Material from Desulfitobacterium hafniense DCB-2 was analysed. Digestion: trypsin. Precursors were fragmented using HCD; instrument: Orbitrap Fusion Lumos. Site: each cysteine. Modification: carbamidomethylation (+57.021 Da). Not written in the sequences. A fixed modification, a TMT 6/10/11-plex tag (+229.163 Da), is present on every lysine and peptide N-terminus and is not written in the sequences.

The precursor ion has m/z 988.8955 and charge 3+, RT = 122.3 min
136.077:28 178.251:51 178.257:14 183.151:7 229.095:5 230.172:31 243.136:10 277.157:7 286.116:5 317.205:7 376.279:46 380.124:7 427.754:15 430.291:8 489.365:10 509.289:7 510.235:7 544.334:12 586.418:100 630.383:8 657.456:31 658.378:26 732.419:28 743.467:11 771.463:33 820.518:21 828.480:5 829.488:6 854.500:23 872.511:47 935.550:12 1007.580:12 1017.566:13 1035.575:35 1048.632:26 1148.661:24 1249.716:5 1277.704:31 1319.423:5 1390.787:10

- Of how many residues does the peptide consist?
  22 residues long.

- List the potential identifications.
  SLNNLTYLELQGNNILDYAPIK
Posterior probability: 99%
Runners-up: none in contention

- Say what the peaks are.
  imm. Y at 136.08, NN internal at 229.10, cleaved tag at 230.17, LE internal at 243.14, YL internal at 277.16, GNN internal at 286.12, b1 at 317.21, y1 at 376.28, b2 at 430.29, y2 at 489.37, b3 at 544.33, y3 at 586.42, a4 at 630.38, y4 at 657.46, b4 at 658.38, a5 at 743.47, b5 at 771.46, y5 at 820.52, b6-H2O at 854.50, b6 at 872.51, y6 at 935.55, a7 at 1007.58, b7-H2O at 1017.57, b7 at 1035.58, y7 at 1048.63, b8 at 1148.66, a9 at 1249.72, b9 at 1277.70, b10 at 1390.79

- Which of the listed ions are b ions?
  b1, b2, b3, b4, b5, b6, b7, b8, b9 and b10.